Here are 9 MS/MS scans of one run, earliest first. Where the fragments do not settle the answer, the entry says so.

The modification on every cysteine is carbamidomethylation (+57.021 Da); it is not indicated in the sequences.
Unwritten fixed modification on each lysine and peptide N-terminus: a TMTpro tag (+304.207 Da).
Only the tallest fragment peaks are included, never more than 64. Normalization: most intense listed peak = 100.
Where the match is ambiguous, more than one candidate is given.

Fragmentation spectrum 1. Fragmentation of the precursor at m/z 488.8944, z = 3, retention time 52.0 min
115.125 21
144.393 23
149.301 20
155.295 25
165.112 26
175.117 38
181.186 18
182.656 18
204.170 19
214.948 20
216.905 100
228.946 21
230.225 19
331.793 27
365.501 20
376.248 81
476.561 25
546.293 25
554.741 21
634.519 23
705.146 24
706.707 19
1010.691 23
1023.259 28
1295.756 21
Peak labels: 376.248 (b1), 175.117 (y1), 546.293 (y5)
Putative IDs:
  AM(ox)ATGS(ph)GSNLR (0.50)
  AM(ox)AT(ph)GSGSNLR (0.35)
  other (0.15)
Species: Homo sapiens
Observed mass: 1463.661 Da

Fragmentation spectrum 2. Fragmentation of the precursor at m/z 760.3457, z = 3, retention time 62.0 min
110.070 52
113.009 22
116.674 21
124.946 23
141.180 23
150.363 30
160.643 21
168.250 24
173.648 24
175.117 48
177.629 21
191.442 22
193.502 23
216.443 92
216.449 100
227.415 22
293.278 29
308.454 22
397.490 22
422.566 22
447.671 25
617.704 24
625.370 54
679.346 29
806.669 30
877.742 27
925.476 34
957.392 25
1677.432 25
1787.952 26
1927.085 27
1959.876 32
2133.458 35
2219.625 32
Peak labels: 625.370 (y5), 110.070 (immonium H), 175.117 (y1), 925.476 (y8), 679.346 (y12++)
Putative IDs:
  M(ox)STDS(ph)PPTHGQDIHVTR (0.40)
  M(ox)S(ph)TDSPPTHGQDIHVTR (0.25)
  M(ox)ST(ph)DSPPTHGQDIHVTR (0.25)
Species: Homo sapiens
Observed mass: 2278.015 Da

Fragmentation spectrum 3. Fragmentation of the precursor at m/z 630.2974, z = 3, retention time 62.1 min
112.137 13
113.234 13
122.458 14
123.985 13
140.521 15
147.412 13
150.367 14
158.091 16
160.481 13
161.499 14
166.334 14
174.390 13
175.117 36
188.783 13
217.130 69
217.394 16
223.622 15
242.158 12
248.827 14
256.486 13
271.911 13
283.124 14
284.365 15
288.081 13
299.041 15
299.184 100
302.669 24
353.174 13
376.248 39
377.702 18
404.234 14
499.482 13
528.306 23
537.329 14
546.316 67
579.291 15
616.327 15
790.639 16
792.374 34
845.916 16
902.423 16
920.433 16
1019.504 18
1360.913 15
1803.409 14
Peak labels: 546.316 (b3-H3PO4), 376.248 (b1), 175.117 (y1), 792.374 (y7), 1019.504 (y9), 920.433 (y8), 158.091 (y1-NH3), 902.423 (y8-H2O), 353.174 (y6++)
Putative IDs:
  AST(ph)PEVQSEQSSVR (0.85)
  AS(ph)TPEVQSEQSSVR (0.15)
Species: Homo sapiens
Observed mass: 1887.870 Da
Residues whose order the peaks leave open: S2-E5, E9-V13

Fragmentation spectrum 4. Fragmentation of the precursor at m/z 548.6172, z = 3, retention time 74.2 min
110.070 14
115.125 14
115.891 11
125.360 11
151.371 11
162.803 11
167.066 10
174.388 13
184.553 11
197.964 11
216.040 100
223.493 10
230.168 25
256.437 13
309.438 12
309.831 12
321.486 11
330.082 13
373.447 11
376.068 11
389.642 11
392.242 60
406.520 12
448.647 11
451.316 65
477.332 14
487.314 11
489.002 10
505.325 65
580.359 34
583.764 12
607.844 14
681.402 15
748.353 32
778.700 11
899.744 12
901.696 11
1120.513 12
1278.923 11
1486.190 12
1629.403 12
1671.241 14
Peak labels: 216.040 (immonium Y(ph)), 505.325 (b2), 451.316 (y1), 392.242 (b1), 580.359 (y2), 748.353 (b3), 681.402 (y3), 477.332 (a2), 487.314 (b2-H2O)
Putative IDs:
  SIY(ph)SQTEK (0.95)
  SIYS(ph)QTEK (0.05)
Species: Homo sapiens
Observed mass: 1642.830 Da
Residues whose order the peaks leave open: S4-Q5

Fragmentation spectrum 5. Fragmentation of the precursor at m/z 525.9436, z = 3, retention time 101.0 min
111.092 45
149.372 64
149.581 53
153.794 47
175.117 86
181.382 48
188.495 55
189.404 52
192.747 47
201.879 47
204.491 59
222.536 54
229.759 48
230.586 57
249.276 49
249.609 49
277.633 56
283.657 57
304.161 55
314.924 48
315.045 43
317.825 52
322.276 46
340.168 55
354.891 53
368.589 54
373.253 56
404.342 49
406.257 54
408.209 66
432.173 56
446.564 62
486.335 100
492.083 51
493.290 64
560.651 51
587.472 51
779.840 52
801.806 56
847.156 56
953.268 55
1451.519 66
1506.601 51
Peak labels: 486.335 (y4), 175.117 (y1), 493.290 (b2), 373.253 (y3), 406.257 (b1)
Putative IDs:
  TSES(ph)STILVVR (0.50)
  TSESS(ph)TILVVR (0.30)
  TSESST(ph)ILVVR (0.20)
Observed mass: 1574.809 Da

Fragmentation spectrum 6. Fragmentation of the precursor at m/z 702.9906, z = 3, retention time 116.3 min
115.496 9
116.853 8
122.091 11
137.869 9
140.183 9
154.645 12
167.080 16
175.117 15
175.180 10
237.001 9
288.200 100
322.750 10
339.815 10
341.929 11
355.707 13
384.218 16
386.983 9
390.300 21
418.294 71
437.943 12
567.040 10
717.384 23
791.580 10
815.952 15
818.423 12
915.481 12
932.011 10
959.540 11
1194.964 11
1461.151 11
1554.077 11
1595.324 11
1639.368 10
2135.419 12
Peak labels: 288.200 (y2), 418.294 (b1), 717.384 (y7), 390.300 (a1), 175.117 (y1), 818.423 (y8), 915.481 (y9)
Putative IDs:
  LPSGS(ph)GAAS(ph)PTGSAVDIR (0.40)
  LPS(ph)GSGAAS(ph)PTGSAVDIR (0.40)
  LPS(ph)GS(ph)GAASPTGSAVDIR (0.10)
Species: Homo sapiens
Observed mass: 2105.950 Da

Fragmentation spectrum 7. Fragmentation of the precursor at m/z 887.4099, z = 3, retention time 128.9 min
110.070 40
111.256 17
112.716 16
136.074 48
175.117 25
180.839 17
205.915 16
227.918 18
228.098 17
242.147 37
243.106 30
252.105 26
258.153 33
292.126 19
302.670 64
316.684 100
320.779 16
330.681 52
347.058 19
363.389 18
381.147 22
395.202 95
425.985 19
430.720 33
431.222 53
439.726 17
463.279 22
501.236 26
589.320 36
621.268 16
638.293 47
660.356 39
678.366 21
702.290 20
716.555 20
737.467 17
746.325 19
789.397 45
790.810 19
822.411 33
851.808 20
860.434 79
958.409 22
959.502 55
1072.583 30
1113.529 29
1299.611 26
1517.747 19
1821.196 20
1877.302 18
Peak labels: 860.434 (b7-H3PO4), 959.502 (b8-H3PO4), 136.074 (immonium Y), 789.397 (b6-H3PO4), 110.070 (immonium H), 660.356 (b5-H3PO4), 589.320 (b4-H3PO4), 1072.583 (b9-H3PO4), 175.117 (y1), 463.279 (b2), 958.409 (b7), 702.290 (y5)
Putative IDs:
  GTGS(ph)AEAVLQNAYQAIHNEM(ox)R (0.90)
Species: Homo sapiens
Observed mass: 2659.208 Da
Residues whose order the peaks leave open: G1-T2, G3-A7, V8-I16, H17-M20

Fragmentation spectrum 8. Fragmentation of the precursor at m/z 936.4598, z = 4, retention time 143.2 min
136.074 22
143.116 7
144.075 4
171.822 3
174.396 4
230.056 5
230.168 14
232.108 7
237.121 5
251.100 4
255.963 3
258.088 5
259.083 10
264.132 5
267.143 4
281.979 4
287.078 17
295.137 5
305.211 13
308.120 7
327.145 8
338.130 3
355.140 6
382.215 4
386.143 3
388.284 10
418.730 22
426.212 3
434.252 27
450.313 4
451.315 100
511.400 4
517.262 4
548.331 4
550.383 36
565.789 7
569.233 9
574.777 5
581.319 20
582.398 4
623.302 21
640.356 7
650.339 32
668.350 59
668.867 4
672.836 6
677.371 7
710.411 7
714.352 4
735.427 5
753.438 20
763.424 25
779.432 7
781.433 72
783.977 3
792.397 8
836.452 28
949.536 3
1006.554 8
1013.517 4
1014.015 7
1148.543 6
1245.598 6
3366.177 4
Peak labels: 451.315 (y1), 781.433 (b4), 668.350 (b3), 550.383 (y2), 650.339 (b3-H2O), 836.452 (y5-H3PO4), 434.252 (b1), 763.424 (b4-H2O), 136.074 (immonium Y), 418.730 (y5-H3PO4++), 753.438 (a4), 581.319 (b2), 305.211 (whole tag), 569.233 (int. PPCVD), 1006.554 (y7-H3PO4), 792.397 (int. DEKD), 640.356 (a3), 779.432 (y4-H3PO4), 308.120 (int. SYG), 677.371 (int. DEK), 710.411 (y3), 1014.015 (b12++ M+1), 355.140 (int. PPC), 258.088 (int. PC), 1013.517 (b12++), 548.331 (int. KD), 251.100 (int. YS), 949.536 (y6-H3PO4)
Putative IDs:
  EFSLPPCVDEKDVTYSYGLGS(ph)CVK (0.99)
Species: Homo sapiens
Observed mass: 3741.810 Da
Residues whose order the peaks leave open: P5-D12, V13-S21

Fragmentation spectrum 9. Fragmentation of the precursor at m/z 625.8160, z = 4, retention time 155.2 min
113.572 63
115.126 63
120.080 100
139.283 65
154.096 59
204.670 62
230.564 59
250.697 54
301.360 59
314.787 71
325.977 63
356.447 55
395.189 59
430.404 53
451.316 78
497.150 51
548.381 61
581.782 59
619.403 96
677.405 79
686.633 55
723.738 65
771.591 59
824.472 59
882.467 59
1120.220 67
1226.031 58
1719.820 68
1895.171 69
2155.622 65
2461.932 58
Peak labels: 120.080 (immonium F), 619.403 (y3), 677.405 (b4), 451.316 (y1), 824.472 (b5)
Putative IDs:
  LTSAFPDSLY(ph)ECLPAK (0.60)
  LTSAFPDS(ph)LYECLPAK (0.30)
Species: Homo sapiens
Observed mass: 2499.235 Da

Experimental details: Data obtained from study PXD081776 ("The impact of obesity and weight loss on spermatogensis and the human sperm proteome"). Organism: Homo sapiens. Obese participants were followed before and 3 and 6 months after bariatric surgery, and compared with normal-weight controls. Sperm and seminal fluid proteomes and phosphoproteomes were measured with TMT labelling. Sonication, trypsin digestion (S-trap), TMTpro labelling with global internal standard, Fe(III)-NTA phosphopeptide enrichment, high-pH fractionation, nanoLC (180 min gradient) on Q Exactive HF-X. The proteins had been digested by trypsin. Method used for fragmentation: HCD.